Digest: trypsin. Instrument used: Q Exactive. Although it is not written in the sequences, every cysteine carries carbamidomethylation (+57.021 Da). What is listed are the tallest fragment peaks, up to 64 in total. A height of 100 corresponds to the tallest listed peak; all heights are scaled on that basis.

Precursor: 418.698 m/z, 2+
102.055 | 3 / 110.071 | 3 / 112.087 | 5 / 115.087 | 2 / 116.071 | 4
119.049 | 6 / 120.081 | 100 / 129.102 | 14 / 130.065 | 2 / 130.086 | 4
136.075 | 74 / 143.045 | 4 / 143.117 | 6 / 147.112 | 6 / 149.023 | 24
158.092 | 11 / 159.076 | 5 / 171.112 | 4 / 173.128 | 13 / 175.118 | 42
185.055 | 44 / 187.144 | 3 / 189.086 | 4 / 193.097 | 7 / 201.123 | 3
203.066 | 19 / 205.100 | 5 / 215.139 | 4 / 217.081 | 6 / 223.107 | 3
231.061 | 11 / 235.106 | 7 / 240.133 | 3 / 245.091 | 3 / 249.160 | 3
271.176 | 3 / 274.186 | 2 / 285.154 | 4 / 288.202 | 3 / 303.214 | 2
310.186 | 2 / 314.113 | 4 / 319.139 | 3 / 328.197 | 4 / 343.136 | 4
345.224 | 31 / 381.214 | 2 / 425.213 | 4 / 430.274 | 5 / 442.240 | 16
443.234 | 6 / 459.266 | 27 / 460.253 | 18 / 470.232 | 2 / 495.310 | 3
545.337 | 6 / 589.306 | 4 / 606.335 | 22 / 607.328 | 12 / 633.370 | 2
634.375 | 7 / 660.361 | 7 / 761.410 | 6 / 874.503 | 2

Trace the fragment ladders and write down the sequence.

A neutral mass of 835.381 Da follows from the precursor at m/z 418.698 with charge 2+.

Stepping through the y ions from the C-terminus, beginning from water plus a proton (19.018):
y1 175.118: +156.100 = R
y2 288.202: +113.084 = L/I
y3 345.224: +57.022 = G
y4 459.266: +114.042 = N
y5 606.335: +147.069 = F
Remainder from the last y ion to MH+: 230.05 = maybe D + D

These singly charged ions give only part of the sequence: <230.05>FNGLR. Each L may be isoleucine.

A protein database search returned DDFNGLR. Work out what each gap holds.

Gap 230.05 -> DD (230.054)
Total: 835.382 Da calculated, 835.381 Da from the precursor.

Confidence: 99%
Fragment matches:
112.087: imm R-NH3
120.081: imm F
143.117: int GL-CO
158.092: y1-NH3+
171.112: int GL
175.118: y1+
203.066: a2+
231.061: b2+
271.176: y2-NH3+
285.154: int NGL
288.202: y2+
319.139: int FNG
328.197: y3-NH3+
345.224: y3+
442.240: y4-NH3+
459.266: y4+
589.306: y5-NH3+
606.335: y5+